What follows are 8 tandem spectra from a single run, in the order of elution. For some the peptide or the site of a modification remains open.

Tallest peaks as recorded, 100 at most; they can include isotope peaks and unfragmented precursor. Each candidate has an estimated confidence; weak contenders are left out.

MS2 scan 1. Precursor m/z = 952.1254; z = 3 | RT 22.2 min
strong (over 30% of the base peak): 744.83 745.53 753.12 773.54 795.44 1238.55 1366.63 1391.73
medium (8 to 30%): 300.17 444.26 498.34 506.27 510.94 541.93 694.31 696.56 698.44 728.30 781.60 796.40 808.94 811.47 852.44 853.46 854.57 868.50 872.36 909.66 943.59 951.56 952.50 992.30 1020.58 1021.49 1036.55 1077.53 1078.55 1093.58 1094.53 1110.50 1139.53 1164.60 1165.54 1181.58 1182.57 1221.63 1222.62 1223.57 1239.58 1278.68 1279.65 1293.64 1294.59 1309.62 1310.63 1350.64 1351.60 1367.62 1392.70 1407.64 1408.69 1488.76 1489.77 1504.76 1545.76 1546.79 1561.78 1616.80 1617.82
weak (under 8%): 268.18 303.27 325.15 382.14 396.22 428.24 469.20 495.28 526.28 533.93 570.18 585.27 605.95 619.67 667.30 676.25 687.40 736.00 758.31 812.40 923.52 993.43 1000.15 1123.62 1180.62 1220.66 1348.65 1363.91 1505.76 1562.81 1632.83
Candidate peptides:
  GAP(ox)GEKGEGGP(ox)P(ox)GVAGPP(ox)GGSGPAGPP(ox)GPQGVK, 70%
Matched peaks: y3 at 303.27; b5 at 428.24; y11 2+ at 510.94; b12 2+ at 541.93; b13 2+ at 570.18; y16-H2O 2+ at 687.40; y16 2+ at 696.56; y7 at 698.44; y17-H2O 2+ at 736.00; y17 2+ at 744.83; y18 2+ at 773.54; y8 at 795.44; y8 M+1 at 796.40; y9 at 852.44; y9 M+1 at 853.46; y10 at 923.52; y22 2+ at 943.59; y23 2+ at 1000.15; y11 at 1020.58; y11 M+1 at 1021.49; y12 at 1077.53; y12 M+1 at 1078.55; b13 at 1139.53; y13 at 1164.60; y13 M+1 at 1165.54; b14-H2O at 1220.66; y14 at 1221.63; b14 at 1238.55; b14 M+1 at 1239.58; y15 at 1278.68; y15 M+1 at 1279.65; b15 at 1309.62; b15 M+1 at 1310.63; b16-H2O at 1348.65; y31 2+ at 1363.91; b16 at 1366.63; b16 M+1 at 1367.62; y16 at 1391.73; y16 M+1 at 1392.70; y17 at 1488.76; y17 M+1 at 1489.77; y18 at 1545.76; y18 M+1 at 1546.79; y19 at 1616.80; y19 M+1 at 1617.82

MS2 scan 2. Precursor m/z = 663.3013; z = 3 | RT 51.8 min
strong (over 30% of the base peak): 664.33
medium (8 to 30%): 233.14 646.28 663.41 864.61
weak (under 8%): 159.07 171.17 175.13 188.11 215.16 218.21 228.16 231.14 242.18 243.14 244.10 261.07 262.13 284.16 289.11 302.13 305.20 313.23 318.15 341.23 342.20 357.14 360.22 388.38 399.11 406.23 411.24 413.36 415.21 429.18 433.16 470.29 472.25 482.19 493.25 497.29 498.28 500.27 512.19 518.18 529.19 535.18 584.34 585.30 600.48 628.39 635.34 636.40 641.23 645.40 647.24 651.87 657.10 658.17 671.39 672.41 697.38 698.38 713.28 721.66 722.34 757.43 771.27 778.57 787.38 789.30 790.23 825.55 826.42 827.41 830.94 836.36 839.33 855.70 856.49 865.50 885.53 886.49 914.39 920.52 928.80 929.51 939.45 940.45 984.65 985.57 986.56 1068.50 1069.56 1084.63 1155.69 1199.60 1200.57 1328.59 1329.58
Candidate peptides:
  MEGDLNEMEIQ(deam)LSHANR, 98%
Calculated mass: 1986.8775 Da | Precursor mass error: +2.3 ppm | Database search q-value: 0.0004 | Residues whose order the peaks leave open: M1-E2
Matched peaks: y1 at 175.13; a2 at 233.14; b2 at 261.07; y2 at 289.11; b3 at 318.15; y3 at 360.22; b4 at 433.16; y8 2+ at 470.29; y4 at 497.29; y4 M+1 at 498.28; y5 at 584.34; y5 M+1 at 585.30; y10 2+ at 600.48; b11 2+ at 646.28; y6 at 697.38; y6 M+1 at 698.38; y12 2+ at 722.34; b7-H2O at 771.27; y13 2+ at 778.57; b7 at 789.30; y7 at 826.42; y7 M+1 at 827.41; y14 2+ at 836.36; y15 2+ at 864.61; y8 at 939.45; y8 M+1 at 940.45; y9 at 1068.50; y9 M+1 at 1069.56; y10 at 1199.60; y10 M+1 at 1200.57; y11 at 1328.59; y11 M+1 at 1329.58

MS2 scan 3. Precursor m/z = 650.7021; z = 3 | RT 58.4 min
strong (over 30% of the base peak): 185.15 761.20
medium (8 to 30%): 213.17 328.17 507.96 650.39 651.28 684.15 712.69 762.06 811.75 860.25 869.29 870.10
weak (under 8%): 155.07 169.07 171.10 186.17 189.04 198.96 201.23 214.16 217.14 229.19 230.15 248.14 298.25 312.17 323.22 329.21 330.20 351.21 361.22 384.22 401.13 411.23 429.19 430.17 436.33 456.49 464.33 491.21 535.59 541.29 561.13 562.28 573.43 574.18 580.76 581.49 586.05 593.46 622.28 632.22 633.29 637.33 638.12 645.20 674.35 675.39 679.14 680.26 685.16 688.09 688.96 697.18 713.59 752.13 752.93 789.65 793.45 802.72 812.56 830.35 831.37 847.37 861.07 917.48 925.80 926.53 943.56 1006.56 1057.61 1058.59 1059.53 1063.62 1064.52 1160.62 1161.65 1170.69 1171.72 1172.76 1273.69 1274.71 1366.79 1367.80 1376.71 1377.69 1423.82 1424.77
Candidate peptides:
  VLDTPGPVLN(deam)LRPTDITK, 65%
  VLDTPGPVLNLRPTDITK at M+1, 10%
Matched peaks (top candidate): a2 at 185.15; b2 at 213.17; y2 at 248.14; b3 at 328.17; y3 at 361.22; b4 at 429.19; b4 M+1 at 430.17; y14 3+ at 507.96; y6 at 674.35; y12 2+ at 684.15; y13 2+ at 712.69; y14 2+ at 761.20; y15 2+ at 811.75; y7 at 830.35; y7 M+1 at 831.37; y16 2+ at 869.29

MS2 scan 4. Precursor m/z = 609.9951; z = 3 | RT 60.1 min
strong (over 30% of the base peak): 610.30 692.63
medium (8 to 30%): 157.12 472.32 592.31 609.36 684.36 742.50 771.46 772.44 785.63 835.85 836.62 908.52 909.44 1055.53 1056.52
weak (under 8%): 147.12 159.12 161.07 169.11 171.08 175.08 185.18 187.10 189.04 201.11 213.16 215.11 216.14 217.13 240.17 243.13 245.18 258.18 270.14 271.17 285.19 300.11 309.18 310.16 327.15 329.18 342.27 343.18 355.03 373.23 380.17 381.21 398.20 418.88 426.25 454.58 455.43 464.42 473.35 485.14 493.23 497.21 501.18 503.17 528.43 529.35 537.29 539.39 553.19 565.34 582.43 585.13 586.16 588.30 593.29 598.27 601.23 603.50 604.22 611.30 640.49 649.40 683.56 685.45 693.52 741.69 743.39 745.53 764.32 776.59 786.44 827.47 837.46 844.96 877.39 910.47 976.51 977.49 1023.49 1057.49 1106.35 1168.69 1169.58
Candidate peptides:
  GVTSVSQIFHSPDLAIR at M+1, 65%
  GVTSVSQ(deam)IFHSPDLAIR, 20%
Protein's organism: Homo sapiens
Matched peaks (top candidate): b2 at 157.12; y1 at 175.08; b3-H2O at 240.17; b3 at 258.18; b4-H2O at 327.15; y3-NH3 at 342.27; b5-H2O at 426.25; y4 at 472.32; y4 M+1 at 473.35; y9 2+ at 528.43; y6 at 684.36; y6 M+1 at 685.45; y12 2+ at 692.63; y7 at 771.46; y14 2+ at 785.63; y15 2+ at 835.85; y8 at 908.52; y9 at 1055.53; y10 at 1168.69; y10 M+1 at 1169.58

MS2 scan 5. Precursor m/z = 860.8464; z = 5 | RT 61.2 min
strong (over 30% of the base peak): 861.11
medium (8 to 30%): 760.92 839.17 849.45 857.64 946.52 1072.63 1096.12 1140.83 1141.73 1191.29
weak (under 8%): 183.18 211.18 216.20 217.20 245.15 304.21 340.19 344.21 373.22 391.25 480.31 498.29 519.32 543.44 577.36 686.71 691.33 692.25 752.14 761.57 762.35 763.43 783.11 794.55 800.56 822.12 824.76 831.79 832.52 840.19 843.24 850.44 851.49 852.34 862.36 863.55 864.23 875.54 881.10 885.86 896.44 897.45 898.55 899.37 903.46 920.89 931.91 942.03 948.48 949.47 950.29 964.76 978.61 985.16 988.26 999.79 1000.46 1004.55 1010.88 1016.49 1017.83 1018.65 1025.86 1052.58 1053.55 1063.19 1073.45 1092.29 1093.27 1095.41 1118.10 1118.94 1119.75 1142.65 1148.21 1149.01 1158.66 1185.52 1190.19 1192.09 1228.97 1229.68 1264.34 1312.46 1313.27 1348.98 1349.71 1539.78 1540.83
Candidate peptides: no confident match

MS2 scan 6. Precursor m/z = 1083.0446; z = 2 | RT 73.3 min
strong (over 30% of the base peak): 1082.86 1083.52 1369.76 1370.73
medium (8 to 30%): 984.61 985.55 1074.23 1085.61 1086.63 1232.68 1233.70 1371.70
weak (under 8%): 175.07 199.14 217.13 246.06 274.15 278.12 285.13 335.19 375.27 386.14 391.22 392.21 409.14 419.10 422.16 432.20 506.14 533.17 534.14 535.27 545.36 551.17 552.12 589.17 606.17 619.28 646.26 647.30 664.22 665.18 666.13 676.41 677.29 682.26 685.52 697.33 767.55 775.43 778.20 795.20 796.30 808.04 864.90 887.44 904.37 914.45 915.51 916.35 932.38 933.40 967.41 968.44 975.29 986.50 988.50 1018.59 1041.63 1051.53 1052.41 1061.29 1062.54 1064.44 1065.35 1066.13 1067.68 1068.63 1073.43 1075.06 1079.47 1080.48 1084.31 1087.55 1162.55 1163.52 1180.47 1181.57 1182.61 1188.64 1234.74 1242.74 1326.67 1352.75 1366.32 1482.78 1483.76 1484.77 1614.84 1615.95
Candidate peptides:
  ESGYNMIHFTPLQ(deam)TLGLSR, 75%
  ESGYNMIHFTPLQTLGLSR at M+1, 20%
Protein's organism: Homo sapiens
Matched peaks (top candidate): y1 at 175.07; b2-H2O at 199.14; b2 at 217.13; a3 at 246.06; b3 at 274.15; y3 at 375.27; a4 at 409.14; b4-H2O at 419.10; y4 at 432.20; b5-H2O at 533.17; y5 at 545.36; b5 at 551.17; y6 at 646.26; b6-H2O at 664.22; b6 at 682.26; y7 at 775.43; b7-NH3 at 778.20; b7 at 795.20; y14 2+ at 808.04; y15 2+ at 864.90; a8 at 904.37; b8-H2O at 914.45; b8-H2O M+1 at 915.51; b8 at 932.38; y9-NH3 at 968.44; y17 2+ at 975.29; y9 at 985.55; y9 M+1 at 986.50; y18 2+ at 1018.59; a9 at 1051.53; b9-NH3 at 1062.54; p-H2O 2+ at 1074.23; b9 at 1079.47; b9 M+1 at 1080.48; y10 at 1086.63; y10 M+1 at 1087.55; b10-H2O at 1162.55; b10-NH3 at 1163.52; b10 at 1180.47; b10 M+1 at 1181.57; y11 at 1233.70; y11 M+1 at 1234.74; y12-H2O at 1352.75; y12 at 1370.73; y12 M+1 at 1371.70; y13 at 1483.76; y13 M+1 at 1484.77; y14 at 1614.84; y14 M+1 at 1615.95

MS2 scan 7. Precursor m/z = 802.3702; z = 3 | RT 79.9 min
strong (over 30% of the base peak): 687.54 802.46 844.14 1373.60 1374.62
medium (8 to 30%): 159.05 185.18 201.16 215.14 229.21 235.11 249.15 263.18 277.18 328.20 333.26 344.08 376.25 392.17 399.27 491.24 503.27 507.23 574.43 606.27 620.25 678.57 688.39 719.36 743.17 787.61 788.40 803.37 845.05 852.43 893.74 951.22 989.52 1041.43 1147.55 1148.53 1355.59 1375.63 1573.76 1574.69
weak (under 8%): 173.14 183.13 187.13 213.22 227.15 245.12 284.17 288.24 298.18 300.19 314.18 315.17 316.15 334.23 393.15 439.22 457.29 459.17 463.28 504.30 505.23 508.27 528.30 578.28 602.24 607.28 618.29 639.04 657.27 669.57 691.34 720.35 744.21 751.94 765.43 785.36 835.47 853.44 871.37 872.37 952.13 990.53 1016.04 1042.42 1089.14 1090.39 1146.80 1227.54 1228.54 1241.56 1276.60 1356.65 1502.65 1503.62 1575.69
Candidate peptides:
  GESEEPSSPQSLC(cam)HLVAPGHER at M+2, 30%
Matched peaks: a2 at 159.05; b2 at 187.13; y5 2+ at 298.18; y5-NH3 at 578.28; y7 at 765.43; b8-H2O at 785.36; y15 2+ at 844.14; b20-H2O 2+ at 1041.43

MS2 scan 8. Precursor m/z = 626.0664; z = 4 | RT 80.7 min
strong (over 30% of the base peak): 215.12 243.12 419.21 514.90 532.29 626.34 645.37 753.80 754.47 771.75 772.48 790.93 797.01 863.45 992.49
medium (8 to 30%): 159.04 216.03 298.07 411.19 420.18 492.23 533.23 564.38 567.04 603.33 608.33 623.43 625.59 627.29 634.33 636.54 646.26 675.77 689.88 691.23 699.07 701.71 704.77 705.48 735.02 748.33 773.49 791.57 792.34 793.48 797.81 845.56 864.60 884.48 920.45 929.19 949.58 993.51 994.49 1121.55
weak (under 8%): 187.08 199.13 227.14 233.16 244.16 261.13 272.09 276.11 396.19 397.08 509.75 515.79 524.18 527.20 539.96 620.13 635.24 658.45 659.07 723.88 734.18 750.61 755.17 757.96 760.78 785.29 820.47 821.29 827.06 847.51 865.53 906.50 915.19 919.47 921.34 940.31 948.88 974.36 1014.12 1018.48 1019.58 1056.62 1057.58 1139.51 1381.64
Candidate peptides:
  IEFSKEQQDEFKEAFLLFD(-h2o)R, 85%
Calculated mass: 2500.2274 Da | Precursor mass error: +3.6 ppm | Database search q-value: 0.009 | Protein's organism: Homo sapiens | Residues whose order the peaks leave open: Q7-D9, D19-R20
Matched peaks: a2 at 215.12; b2 at 243.12; y2 at 272.09; y3 at 419.21; y3 M+1 at 420.18; y4 at 532.29; y4 M+1 at 533.23; y10 2+ at 634.33; y5 at 645.37; y5 M+1 at 646.26; y16 3+ at 675.77; b11 2+ at 691.23; y11 2+ at 699.07; y17 3+ at 704.77; y18 3+ at 753.80; y6 at 792.34; y6 M+1 at 793.48; y19 3+ at 797.01; y7 at 863.45; y7 M+1 at 864.60; y14 2+ at 884.48; b15 2+ at 929.19; y15 2+ at 948.88; y8 at 992.49; y8 M+1 at 993.51; y17 2+ at 1056.62; b11 at 1381.64

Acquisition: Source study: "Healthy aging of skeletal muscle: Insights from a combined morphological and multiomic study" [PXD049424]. The sample material stems from Homo sapiens. Sample conditions: material: skeletal muscle biopsy; clinical group: healthy (no neuromuscular disorder); extract: whole tissue protein lysate, tryptic digest. Proteins were proteolysed with trypsin. MS/MS on Orbitrap Fusion Lumos, fragmentation by HCD. Expect fragment mass errors of up to 0.5 m/z.